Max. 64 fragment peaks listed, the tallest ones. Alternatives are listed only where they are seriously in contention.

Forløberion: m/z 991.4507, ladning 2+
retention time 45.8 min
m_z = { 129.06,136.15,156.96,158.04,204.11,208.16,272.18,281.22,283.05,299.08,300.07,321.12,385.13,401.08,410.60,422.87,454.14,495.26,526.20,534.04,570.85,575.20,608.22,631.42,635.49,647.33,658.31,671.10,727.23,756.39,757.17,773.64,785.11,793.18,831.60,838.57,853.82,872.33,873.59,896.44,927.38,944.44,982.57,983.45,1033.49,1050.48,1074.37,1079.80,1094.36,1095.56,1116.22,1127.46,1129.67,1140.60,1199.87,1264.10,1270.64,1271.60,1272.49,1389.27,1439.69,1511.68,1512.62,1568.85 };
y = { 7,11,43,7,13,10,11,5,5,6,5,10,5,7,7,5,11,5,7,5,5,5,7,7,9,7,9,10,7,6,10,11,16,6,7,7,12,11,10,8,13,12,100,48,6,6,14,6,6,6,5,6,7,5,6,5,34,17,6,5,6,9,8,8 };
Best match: QPGMGPGSPVSDVDQEEPR
Reliability: 99%
Formula: C81H128N24O32S
Theoretical neutral mass: 1980.8847 Da
Mass error: +1.1 ppm
Explained intensity: 49%
Bond coverage: 11 of 18
Precursor neutral mass: 1980.887 Da
Ions assigned: 156.96 = y1-H2O | 208.16 = b2-H2O | 272.18 = y2 | 283.05 = b3 | 401.08 = y3 | 454.14 = b5-NH3 | 608.22 = b7-NH3 | 658.31 = y5 | 773.64 = y6 | 785.11 = y15++ | 872.33 = y7 | 927.38 = y18++ | 982.57 = p-H2O++ | 1074.37 = y9 | 1270.64 = y11 | 1271.60 = y11 13C | 1511.68 = y14 | 1512.62 = y14 13C | 1568.85 = y15

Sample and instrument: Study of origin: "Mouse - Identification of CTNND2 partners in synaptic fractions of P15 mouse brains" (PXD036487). The biological material was derived from Mus musculus. Recorded for this sample: strain: Swiss; material: brain synaptic membrane fraction; time: postnatal day 15. Proteins were subjected to digestion with trypsin. MS/MS on Orbitrap Fusion, fragmentation by HCD. Fragment masses are of low resolution, good to about 0.5 m/z.